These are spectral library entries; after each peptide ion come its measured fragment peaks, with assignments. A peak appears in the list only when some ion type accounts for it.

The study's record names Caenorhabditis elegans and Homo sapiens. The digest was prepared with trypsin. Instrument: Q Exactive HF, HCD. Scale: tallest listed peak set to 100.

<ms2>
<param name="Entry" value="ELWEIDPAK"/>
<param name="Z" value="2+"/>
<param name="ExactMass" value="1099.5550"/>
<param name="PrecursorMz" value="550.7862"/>
<mzs>84.045 84.081 86.097 102.055 129.102 130.087 141.102 147.113 159.092 169.098 215.139 218.150 225.124 243.134 284.124 288.134 297.192 315.202 316.129 411.202 412.215 421.207 430.230 543.314 654.348 672.357 858.435</mzs>
<intensities>10 4 36 10 9 6 6 19 85 8 58 9 6 8 4 4 5 100 16 9 4 8 17 18 7 23 15</intensities>
<ann>"immonium E-H2O" "immonium K-NH3" "immonium L/I" "a1" "y1-H2O" "y1-NH3" "internal PA-CO" "y1" "immonium W" "internal PA" "a2" "y2" "b2-H2O" "b2" "internal DPA" "internal WE-CO" "y3-H2O" "y3" "internal WE" "b3-H2O" "y4-H2O" "y7-NH3²⁺" "y4" "y5" "y6-H2O" "y6" "y7"</ann>
</ms2>
Confidence in the match: 0.99

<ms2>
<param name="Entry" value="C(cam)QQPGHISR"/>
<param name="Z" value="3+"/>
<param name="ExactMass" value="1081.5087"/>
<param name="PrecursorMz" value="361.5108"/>
<mzs>84.045 86.097 101.072 110.072 112.087 133.043 158.092 175.119 256.651 333.688 375.235 388.712 389.206 569.318 666.365</mzs>
<intensities>22 81 13 38 8 16 14 100 17 22 18 9 9 10 7</intensities>
<ann>"immonium Q-NH3" "immonium L/I" "immonium Q" "immonium H" "immonium R-NH3" "a1" "y1-NH3" "y1" "y4²⁺" "y6²⁺" "y3" "y7-H2O²⁺" "y7-NH3²⁺" "y5" "y6"</ann>
</ms2>
Confidence in the match: 0.99

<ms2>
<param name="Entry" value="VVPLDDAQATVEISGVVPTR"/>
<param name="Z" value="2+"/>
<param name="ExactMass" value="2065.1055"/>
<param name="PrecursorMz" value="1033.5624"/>
<mzs>171.149 175.120 183.149 197.129 199.144 200.104 211.144 296.197 302.099 315.131 326.171 356.193 373.220 441.198 472.289 512.235 628.381 640.294 715.412 828.496 925.491 925.986 934.496 957.537 1056.607 1157.655 1228.690 1338.732 1339.736 1356.747 1427.787 1542.823 1640.799 1657.840 1770.922 1867.976</mzs>
<intensities>28 23 64 7 18 9 36 9 9 8 73 13 100 82 43 40 25 40 50 35 11 14 27 72 49 88 100 8 13 57 35 24 8 41 12 26</intensities>
<ann>"a2" "y1" "internal PL-CO" "internal VP" "b2" "internal AQ" "internal PL" "b3" "internal DDA" "internal DAQ" "internal PLD" "y3-NH3" "y3" "internal PLDD" "y4" "internal PLDDA" "y6" "internal PLDDAQ" "y7" "y8" "y18-H2O²⁺" "y18-NH3²⁺" "y18²⁺" "y9" "y10" "y11" "y12" "y13-H2O" "y13-H2O M+1" "y13" "y14" "y15" "y16-NH3" "y16" "y17" "y18"</ann>
</ms2>
Confidence in the match: 0.99